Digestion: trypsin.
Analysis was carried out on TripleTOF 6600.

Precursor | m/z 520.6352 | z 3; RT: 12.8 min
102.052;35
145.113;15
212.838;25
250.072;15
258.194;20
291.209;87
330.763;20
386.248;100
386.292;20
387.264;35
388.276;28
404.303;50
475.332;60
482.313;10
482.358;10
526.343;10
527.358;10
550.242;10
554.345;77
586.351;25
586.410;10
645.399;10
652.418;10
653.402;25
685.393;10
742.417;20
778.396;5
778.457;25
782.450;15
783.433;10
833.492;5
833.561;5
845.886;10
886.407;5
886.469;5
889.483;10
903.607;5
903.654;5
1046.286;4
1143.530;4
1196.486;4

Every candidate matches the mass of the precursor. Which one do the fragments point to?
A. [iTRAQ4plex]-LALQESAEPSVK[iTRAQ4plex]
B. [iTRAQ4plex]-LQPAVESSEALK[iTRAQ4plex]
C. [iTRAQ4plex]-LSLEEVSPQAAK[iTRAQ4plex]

[iTRAQ4plex]-LQPAVESSEALK[iTRAQ4plex], option B. Matches (b and y ions) = 2 for A, 9 for B and 2 for C.

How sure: secure, 99%
Annotated peaks: b1 (258.19), y1 (291.21), b2 (386.25), y2 (404.30), y3 (475.33), a4 (526.34), b4 (554.35), b5 (653.40), y6 (778.46), b6 (782.45), y7-H2O (889.48)